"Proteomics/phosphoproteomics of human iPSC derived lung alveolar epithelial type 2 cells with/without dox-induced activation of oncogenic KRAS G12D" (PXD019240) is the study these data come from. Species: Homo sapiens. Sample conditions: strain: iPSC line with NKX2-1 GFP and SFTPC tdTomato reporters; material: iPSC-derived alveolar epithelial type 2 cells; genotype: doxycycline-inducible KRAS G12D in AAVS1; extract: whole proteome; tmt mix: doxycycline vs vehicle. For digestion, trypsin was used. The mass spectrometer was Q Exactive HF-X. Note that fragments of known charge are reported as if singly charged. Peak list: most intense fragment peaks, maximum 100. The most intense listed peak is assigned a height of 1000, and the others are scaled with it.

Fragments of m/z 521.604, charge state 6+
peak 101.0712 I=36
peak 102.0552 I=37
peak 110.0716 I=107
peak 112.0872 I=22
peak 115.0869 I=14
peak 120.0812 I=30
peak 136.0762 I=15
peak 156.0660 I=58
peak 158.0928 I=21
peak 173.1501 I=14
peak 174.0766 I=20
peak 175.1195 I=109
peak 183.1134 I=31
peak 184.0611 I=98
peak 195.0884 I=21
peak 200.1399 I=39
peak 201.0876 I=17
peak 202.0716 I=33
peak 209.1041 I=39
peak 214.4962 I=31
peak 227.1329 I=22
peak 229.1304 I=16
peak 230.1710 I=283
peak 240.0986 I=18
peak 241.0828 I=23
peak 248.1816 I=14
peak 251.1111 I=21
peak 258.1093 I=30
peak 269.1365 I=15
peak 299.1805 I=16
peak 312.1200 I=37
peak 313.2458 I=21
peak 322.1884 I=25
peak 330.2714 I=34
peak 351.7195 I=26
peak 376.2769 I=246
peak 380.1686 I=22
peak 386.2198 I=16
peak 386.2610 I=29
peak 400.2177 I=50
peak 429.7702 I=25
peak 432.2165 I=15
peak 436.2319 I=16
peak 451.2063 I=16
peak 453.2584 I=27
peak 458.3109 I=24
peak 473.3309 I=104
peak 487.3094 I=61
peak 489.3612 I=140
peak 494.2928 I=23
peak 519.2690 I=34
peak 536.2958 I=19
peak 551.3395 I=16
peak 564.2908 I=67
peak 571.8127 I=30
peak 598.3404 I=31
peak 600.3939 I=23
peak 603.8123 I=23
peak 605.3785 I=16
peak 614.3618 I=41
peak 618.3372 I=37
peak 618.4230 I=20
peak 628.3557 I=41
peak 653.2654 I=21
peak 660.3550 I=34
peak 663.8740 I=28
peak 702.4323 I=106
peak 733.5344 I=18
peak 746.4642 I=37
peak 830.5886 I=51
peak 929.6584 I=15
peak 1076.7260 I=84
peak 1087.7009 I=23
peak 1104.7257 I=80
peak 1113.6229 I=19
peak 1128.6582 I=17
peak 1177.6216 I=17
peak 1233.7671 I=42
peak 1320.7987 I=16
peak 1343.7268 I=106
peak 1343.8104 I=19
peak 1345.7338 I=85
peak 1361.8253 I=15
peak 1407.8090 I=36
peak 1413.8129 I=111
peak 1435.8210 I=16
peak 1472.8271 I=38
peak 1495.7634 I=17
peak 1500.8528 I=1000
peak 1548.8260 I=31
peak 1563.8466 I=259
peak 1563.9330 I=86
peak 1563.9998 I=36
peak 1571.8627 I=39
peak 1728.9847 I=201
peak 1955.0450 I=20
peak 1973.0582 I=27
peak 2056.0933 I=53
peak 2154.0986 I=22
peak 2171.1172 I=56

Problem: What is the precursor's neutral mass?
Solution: 3123.580 Da, calculated as (m/z − 1.00728) × 6.

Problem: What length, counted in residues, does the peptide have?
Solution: 23 residues.

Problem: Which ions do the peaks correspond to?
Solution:
- cleaved tag, 230.1710
- y(1), 376.2769
- y(10), 1728.9847
- imm. H, 110.0716
- y(2), 473.3309
- y(5), 1076.7260
- b(6), 564.2908
- y(14)-CH4SO, 2171.1172
- y(13)-CH4SO, 2056.0933
- y(3), 830.5886
- imm. E, 102.0552
- imm. Q, 101.0712
- imm. F, 120.0812
- y(12), 1973.0582
- b(3), 322.1884
- imm. R-NH3, 112.0872
- y(12)-H2O, 1955.0450
- a(6), 536.2958
- b(5), 436.2319
- y(8), 1435.8210
- y(7), 1320.7987
- y(4), 929.6584

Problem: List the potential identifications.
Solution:
  LAHGGQVNLDM[Oxidation]EDHRDEDFVK[TMT6plex]PK[TMT6plex] | 0.99

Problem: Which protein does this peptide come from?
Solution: NSFL1 cofactor p47 (NSFL1C, Q9UNZ2), residues 225 to 247.